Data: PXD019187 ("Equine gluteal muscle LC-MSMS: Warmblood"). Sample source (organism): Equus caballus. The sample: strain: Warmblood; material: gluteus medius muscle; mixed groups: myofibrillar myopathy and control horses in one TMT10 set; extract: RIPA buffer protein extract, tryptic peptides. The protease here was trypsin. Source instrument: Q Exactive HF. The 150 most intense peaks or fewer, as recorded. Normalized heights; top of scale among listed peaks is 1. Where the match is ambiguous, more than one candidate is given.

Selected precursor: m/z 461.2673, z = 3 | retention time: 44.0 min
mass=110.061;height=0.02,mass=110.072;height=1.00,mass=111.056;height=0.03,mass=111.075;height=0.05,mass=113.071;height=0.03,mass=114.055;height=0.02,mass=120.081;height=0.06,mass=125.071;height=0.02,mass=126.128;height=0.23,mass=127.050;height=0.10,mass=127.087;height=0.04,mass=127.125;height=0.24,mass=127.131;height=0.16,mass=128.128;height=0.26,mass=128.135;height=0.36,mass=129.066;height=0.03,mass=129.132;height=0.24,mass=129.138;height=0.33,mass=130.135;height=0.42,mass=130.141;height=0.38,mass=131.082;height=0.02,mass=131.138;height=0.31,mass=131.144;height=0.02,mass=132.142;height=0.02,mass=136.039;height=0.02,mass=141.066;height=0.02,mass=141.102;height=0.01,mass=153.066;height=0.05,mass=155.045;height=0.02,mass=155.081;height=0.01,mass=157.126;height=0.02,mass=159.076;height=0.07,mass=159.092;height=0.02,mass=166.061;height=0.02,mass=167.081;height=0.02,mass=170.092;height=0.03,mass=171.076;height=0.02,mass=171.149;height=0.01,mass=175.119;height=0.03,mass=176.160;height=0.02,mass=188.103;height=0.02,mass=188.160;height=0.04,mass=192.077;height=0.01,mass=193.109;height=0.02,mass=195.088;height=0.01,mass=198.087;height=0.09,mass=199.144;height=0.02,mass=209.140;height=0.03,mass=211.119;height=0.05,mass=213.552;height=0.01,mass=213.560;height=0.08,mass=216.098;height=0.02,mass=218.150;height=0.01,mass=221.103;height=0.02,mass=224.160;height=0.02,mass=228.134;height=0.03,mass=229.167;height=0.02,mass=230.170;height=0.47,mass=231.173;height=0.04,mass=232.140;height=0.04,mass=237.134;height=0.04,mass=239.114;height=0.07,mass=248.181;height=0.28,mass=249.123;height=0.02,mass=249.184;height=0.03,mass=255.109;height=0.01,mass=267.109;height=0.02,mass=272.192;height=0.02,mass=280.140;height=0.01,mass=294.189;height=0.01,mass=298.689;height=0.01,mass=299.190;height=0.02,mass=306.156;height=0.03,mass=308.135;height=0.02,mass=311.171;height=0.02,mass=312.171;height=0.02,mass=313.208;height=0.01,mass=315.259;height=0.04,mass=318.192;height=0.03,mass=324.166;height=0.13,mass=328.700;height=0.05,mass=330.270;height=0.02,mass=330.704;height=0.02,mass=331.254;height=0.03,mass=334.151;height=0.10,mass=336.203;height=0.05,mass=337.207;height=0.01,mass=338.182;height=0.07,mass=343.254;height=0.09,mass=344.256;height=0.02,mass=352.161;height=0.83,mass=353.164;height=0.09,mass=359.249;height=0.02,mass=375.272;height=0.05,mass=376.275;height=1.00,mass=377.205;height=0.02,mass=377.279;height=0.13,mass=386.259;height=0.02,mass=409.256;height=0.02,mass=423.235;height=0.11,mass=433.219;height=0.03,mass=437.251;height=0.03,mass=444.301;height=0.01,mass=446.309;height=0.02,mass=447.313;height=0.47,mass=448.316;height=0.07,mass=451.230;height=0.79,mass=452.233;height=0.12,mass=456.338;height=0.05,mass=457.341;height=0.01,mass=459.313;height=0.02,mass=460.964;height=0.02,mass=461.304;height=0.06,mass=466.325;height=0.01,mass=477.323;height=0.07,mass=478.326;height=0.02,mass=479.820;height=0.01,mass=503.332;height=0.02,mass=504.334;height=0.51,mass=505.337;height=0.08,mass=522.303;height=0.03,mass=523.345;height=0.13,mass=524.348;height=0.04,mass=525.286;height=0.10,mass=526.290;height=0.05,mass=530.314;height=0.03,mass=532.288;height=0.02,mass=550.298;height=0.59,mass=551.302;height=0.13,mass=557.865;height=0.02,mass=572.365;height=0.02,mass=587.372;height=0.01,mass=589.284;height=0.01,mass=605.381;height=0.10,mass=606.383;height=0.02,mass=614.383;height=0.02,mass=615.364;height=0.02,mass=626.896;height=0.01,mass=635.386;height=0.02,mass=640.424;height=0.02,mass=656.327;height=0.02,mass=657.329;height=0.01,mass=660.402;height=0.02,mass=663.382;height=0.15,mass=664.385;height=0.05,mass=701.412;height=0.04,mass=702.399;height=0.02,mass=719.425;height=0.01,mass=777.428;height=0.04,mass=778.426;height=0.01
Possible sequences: {"(ac)-ATHVVLNTGAK(tmt)": 0.99}
Chemical formula: C58[13C]4H105N16[15N]O18
Theoretical neutral mass: 1380.7928 Da
Mass error: -9.2 ppm
Cleavages seen: 9 of 10
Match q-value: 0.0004
Protein's organism: Equus caballus
Ion assignments: 376.28 [y1], 447.31 [y2], 224.16 [y2²⁺], 504.33 [y3], 605.38 [y4], 719.43 [y5], 114.06 [b1], 352.16 [b3], 451.23 [b4], 550.30 [b5], 663.38 [b6], 777.43 [b7], 359.25 [y1-NH3], 587.37 [y4-H2O], 294.19 [y4-H2O²⁺], 701.41 [y5-H2O], 702.40 [y5-NH3], 334.15 [b3-H2O], 433.22 [b4-H2O], 532.29 [b5-H2O], 324.17 [a3], 423.24 [a4], 522.30 [a5], 635.39 [a6], 129.07 [int GA], 131.08 [int TG-CO], 141.07 [int TG-H2O], 159.08 [int TG], 171.15 [int VV-CO], 188.10 [int NT-CO], 198.09 [int NT-H2O], 199.14 [int VV], 209.14 [int HV-CO], 211.12 [int TH-CO], 216.10 [int NT], 221.10 [int TH-H2O], 228.13 [int LN], 237.13 [int HV], 239.11 [int TH], 336.20 [int HVV], 338.18 [int THV], 437.25 [int THVV], 110.07 [imm. H], 230.17 [intact tag], 126.13 [reporter], 127.13 [reporter], 127.13 [reporter], 128.13 [reporter], 128.14 [reporter], 129.13 [reporter], 129.14 [reporter], 130.14 [reporter], 130.14 [reporter], 131.14 [reporter], 131.14 [reporter], 111.08 [imm. H M+1], 132.14 [reporter M+1], 231.17 [intact tag M+1], 337.21 [int HVV M+1], 353.16 [b3 M+1], 377.28 [y1 M+1], 448.32 [y2 M+1], 452.23 [b4 M+1], 505.34 [y3 M+1], 551.30 [b5 M+1], 606.38 [y4 M+1], 664.39 [b6 M+1], 778.43 [b7 M+1]